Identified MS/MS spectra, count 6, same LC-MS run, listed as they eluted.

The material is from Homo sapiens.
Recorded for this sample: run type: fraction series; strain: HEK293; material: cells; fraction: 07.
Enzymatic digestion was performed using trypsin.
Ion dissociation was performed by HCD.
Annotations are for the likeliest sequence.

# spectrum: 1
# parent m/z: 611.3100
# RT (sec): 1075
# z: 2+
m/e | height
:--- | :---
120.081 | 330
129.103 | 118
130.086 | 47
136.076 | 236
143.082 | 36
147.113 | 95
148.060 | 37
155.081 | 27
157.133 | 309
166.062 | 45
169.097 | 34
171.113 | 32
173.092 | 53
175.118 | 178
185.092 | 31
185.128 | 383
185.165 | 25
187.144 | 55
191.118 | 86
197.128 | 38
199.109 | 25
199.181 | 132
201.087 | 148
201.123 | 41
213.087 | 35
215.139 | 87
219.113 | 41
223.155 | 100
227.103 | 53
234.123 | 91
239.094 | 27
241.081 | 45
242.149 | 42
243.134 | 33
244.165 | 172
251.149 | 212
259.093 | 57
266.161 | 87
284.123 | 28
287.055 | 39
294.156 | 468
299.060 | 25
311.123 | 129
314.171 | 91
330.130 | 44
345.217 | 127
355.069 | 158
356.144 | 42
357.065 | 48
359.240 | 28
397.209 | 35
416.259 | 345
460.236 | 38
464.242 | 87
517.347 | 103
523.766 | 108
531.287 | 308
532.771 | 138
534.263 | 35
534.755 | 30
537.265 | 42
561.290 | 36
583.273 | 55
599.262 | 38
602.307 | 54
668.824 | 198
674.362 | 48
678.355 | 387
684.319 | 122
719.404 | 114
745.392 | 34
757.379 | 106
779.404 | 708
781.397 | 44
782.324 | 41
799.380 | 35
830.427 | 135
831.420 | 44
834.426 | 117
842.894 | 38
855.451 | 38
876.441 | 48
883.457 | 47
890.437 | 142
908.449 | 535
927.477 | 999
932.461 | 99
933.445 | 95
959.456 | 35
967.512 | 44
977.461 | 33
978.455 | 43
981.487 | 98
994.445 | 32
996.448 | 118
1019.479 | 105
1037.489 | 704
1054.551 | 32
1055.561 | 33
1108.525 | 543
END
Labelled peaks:
| m/z | ion |
|---|---|
| 175.118 | y1 +R |
| 416.259 | y4 +AAV |
| 531.287 | y5 +D |
| 678.355 | y6 +F |
| 779.404 | y7 +T |
| 908.449 | y8 +E |
| 1037.489 | y9 +Q[+0.9840] |
| 1108.525 | y10 +A |
| 185.128 | b2 +IA |
| 314.171 | b3 +Q[+0.9840] |
| 890.437 | y8-18 |
| 1019.479 | y9-18 |
| 157.133 | a2 |
| 602.307 | prec-18(2+) |
| 143.082 | internal AA |
| 171.113 | internal AV |
| 173.092 | internal AQ[+0.9840]-28 |
| 201.087 | internal AQ[+0.9840] |
| 241.081 | internal Q[+0.9840]E-18 |
| 242.149 | internal AAV |
| 259.093 | internal Q[+0.9840]E |
| 330.130 | internal AQ[+0.9840]E |
| 120.081 | immonium F |
Peptide call: IAQ[+0.9840]ETFDAAVR - 0.99
Formula: C53H84N14O19 | Precursor neutral mass: 1220.605 Da

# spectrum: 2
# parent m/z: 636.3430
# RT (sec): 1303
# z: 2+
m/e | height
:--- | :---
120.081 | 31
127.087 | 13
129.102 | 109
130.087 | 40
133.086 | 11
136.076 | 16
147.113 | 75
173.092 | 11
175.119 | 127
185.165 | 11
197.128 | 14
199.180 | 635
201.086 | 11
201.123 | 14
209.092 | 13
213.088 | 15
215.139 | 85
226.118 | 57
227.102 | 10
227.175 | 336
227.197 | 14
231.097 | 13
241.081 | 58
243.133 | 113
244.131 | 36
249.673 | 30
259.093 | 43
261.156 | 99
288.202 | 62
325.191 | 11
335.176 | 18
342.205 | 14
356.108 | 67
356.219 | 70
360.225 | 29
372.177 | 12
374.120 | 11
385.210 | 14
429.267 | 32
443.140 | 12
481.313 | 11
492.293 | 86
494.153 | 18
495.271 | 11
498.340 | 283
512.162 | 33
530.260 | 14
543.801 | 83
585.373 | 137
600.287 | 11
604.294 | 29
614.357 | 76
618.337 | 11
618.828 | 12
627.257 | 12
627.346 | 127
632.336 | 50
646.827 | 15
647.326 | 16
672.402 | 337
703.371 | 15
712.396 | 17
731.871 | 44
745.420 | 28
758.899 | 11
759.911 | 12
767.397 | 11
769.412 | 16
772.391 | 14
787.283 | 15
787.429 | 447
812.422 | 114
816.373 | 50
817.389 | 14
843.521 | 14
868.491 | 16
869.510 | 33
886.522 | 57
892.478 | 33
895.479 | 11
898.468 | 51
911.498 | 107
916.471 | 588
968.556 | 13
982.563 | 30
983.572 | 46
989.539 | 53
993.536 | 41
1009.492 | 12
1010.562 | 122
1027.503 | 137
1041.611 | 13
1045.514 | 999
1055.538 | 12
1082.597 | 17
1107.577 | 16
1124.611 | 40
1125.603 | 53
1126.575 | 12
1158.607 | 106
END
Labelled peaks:
| m/z | ion |
|---|---|
| 175.119 | y1 +R |
| 288.202 | y2 +L |
| 498.340 | y4 +PL |
| 585.373 | y5 +S |
| 672.402 | y6 +S |
| 787.429 | y7 +D |
| 916.471 | y8 +E |
| 1045.514 | y9 +Q[+0.9840] |
| 1158.607 | y10 +L |
| 227.175 | b2 +LL |
| 356.219 | b3 +Q[+0.9840] |
| 600.287 | b5 +ED |
| 481.313 | y4-17 |
| 769.412 | y7-18 |
| 385.210 | y7-18(2+) |
| 898.468 | y8-18 |
| 1027.503 | y9-18 |
| 199.180 | a2 |
| 627.346 | prec-18(2+) |
| 215.139 | internal LQ[+0.9840]-28 |
| 231.097 | internal Q[+0.9840]E-28 |
| 241.081 | internal Q[+0.9840]E-18 |
| 243.133 | internal LQ[+0.9840] |
| 259.093 | internal Q[+0.9840]E |
| 356.108 | internal Q[+0.9840]ED-18 |
| 372.177 | internal LQ[+0.9840]E |
| 374.120 | internal Q[+0.9840]ED |
Peptide call: LLQ[+0.9840]EDSSPLLR - 0.99
Formula: C55H94N14O20 | Precursor neutral mass: 1270.671 Da

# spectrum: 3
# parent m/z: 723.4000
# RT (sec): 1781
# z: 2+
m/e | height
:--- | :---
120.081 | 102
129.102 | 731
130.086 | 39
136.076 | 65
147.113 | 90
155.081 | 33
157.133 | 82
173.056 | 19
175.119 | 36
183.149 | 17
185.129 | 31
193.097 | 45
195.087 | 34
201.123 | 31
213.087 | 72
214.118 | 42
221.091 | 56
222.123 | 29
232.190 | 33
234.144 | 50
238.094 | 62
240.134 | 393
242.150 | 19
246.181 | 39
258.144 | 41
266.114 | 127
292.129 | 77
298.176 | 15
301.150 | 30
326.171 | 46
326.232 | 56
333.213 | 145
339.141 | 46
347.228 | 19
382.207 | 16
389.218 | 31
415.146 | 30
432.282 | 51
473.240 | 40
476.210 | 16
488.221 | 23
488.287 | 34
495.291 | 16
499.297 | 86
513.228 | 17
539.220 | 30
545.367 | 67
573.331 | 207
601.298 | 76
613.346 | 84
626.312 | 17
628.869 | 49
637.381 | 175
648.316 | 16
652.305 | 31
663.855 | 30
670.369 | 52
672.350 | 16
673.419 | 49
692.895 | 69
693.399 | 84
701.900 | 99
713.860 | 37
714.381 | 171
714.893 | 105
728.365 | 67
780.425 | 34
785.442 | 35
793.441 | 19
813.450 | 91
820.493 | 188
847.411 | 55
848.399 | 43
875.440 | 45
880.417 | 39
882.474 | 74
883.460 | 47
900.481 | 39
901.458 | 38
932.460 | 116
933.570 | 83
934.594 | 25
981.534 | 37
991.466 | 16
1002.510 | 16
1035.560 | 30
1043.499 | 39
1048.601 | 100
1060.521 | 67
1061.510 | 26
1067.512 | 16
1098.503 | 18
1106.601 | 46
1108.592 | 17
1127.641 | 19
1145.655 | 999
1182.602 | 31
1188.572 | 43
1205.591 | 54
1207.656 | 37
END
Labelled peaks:
| m/z | ion |
|---|---|
| 147.113 | y1 +K |
| 246.181 | y2 +V |
| 333.213 | y3 +S |
| 432.282 | y4 +V |
| 545.367 | y5 +L |
| 673.419 | y6 +Q |
| 820.493 | y7 +F |
| 933.570 | y8 +I |
| 1048.601 | y9 +D |
| 1145.655 | y10 +P |
| 573.331 | y10(2+) |
| 637.381 | y11(2+) +K |
| 173.056 | b1 +[+43.0058]-E |
| 301.150 | b2 +K |
| 513.228 | b4 +PD |
| 626.312 | b5 +I |
| 129.102 | y1-18 |
| 130.086 | y1-17 |
| 1127.641 | y10-18 |
| 628.869 | y11-17(2+) |
| 1182.602 | b10-18 |
| 714.893 | prec-17(2+) |
| 326.171 | internal PDI |
| 389.218 | internal IFQ |
| 473.240 | internal PDIF |
| 488.287 | internal FQLV |
| 601.298 | internal PDIFQ |
| 714.381 | internal PDIFQL |
| 120.081 | immonium F |
Peptide call: [+43.0058]-EKPDIFQLVSVK - 0.90
Formula: C66H108N16O20 | Precursor neutral mass: 1444.785 Da

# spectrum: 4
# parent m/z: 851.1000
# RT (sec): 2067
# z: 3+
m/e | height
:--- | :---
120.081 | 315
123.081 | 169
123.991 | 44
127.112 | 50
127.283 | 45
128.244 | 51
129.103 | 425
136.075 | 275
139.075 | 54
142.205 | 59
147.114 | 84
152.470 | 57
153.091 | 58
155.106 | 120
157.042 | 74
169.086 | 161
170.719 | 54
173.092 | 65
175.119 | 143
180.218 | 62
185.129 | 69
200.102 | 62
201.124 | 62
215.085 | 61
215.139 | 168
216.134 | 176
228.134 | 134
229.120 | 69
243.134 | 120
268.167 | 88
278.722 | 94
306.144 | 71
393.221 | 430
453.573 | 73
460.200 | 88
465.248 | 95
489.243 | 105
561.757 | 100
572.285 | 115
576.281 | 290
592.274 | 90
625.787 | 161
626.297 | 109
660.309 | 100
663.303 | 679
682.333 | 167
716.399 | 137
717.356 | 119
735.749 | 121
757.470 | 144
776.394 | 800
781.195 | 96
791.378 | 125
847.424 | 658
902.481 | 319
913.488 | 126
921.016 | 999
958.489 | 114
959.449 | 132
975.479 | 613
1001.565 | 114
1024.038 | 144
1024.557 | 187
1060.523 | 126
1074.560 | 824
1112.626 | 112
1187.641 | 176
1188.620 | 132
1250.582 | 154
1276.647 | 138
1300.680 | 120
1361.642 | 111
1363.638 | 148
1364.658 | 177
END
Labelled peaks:
| m/z | ion |
|---|---|
| 175.119 | y1 +R |
| 489.243 | y4 +AQD |
| 576.281 | y5 +S |
| 663.303 | y6 +S |
| 776.394 | y7 +I |
| 847.424 | y8 +A |
| 975.479 | y9 +Q |
| 1074.560 | y10 +V |
| 1187.641 | y11 +I |
| 460.200 | b4 |
| 561.757 | b10(2+) |
| 1250.582 | b11 +Q |
| 625.787 | b11(2+) |
| 1363.638 | b12 +L |
| 682.333 | b12(2+) |
| 185.129 | internal AI |
| 200.102 | internal AQ |
| 201.124 | internal IS |
| 216.134 | internal SK |
| 228.134 | internal VQ |
| 592.274 | internal PPFSY |
| 120.081 | immonium F |
| 136.075 | immonium Y |
Peptide call: DESKPPFSYAQLIVQAISSAQDR at M+1 - 0.90
Formula: C112H176N30O38 | Precursor neutral mass: 2550.278 Da (M+1 peak)

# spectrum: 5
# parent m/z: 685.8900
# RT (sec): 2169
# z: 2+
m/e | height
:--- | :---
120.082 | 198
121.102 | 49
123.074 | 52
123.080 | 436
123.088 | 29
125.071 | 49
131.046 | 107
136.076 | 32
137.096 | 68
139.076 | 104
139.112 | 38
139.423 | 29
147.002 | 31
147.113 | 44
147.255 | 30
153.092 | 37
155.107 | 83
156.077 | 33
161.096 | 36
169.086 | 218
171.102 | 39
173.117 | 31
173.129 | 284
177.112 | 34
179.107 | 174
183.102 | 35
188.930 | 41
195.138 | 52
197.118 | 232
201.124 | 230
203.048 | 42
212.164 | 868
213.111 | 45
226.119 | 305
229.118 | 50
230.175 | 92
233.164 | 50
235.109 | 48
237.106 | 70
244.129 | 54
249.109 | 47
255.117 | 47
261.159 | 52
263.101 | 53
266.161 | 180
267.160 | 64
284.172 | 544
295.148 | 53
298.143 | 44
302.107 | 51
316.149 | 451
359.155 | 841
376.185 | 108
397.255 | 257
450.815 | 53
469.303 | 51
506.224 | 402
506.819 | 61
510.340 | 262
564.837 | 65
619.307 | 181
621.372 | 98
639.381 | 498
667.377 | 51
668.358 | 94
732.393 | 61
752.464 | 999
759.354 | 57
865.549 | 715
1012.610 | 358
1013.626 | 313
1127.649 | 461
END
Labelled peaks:
| m/z | ion |
|---|---|
| 147.113 | y1 +K |
| 284.172 | y2 +H |
| 397.255 | y3 +L |
| 510.340 | y4 +L |
| 639.381 | y5 +E |
| 752.464 | y6 +I |
| 865.549 | y7 +L |
| 1012.610 | y8 +F |
| 1127.649 | y9 +D |
| 131.046 | b1 +[+43.0058]-S |
| 244.129 | b2 +L |
| 359.155 | b3 +D |
| 506.224 | b4 +F |
| 619.307 | b5 +L |
| 732.393 | b6 +I |
| 266.161 | y2-18 |
| 621.372 | y5-18 |
| 226.119 | b2-18 |
| 201.124 | internal LD-28 |
| 229.118 | internal LD |
| 233.164 | internal FL-28 |
| 235.109 | internal DF-28 |
| 261.159 | internal FL |
| 263.101 | internal DF |
| 376.185 | internal LDF |
| 469.303 | internal LIEL |
| 120.082 | immonium F |
Peptide call: [+43.0058]-SLDFLIELLHK - 0.99
Formula: C64H103N15O18 | Precursor neutral mass: 1369.765 Da

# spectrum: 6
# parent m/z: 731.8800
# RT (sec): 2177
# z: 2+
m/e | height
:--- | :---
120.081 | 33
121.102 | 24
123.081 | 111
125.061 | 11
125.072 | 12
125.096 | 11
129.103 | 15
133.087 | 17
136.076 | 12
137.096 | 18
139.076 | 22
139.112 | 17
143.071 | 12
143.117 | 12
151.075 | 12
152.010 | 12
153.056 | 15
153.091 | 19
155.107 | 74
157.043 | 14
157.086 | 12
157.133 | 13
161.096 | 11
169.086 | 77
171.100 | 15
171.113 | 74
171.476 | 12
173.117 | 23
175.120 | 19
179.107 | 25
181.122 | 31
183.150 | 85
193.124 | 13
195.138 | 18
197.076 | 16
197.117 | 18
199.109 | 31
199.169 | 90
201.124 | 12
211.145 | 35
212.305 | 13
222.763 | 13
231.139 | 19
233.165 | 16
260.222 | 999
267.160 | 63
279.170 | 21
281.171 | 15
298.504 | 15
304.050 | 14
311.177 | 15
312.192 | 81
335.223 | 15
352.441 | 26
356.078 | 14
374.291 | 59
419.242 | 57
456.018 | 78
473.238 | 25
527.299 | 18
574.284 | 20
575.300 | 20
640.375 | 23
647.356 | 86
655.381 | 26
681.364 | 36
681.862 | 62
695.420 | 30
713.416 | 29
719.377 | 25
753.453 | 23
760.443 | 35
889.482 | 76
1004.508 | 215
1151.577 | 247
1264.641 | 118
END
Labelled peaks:
| m/z | ion |
|---|---|
| 175.120 | y1 +R |
| 419.242 | y3 +ML |
| 647.356 | y5 +ID |
| 760.443 | y6 +I |
| 889.482 | y7 +Q[+0.9840] |
| 1004.508 | y8 +D |
| 1151.577 | y9 +F |
| 1264.641 | y10 +L |
| 681.364 | y11(2+) +P |
| 199.109 | b2 +TP |
| 312.192 | b3 +L |
| 574.284 | b5 +FD |
| 171.113 | a2 |
| 473.238 | internal PLFD |
| 120.081 | immonium F |
Peptide call: TPLFDQ[+0.9840]IIDMLR - 0.90
Formula: C66H107N15O20S | Precursor neutral mass: 1461.745 Da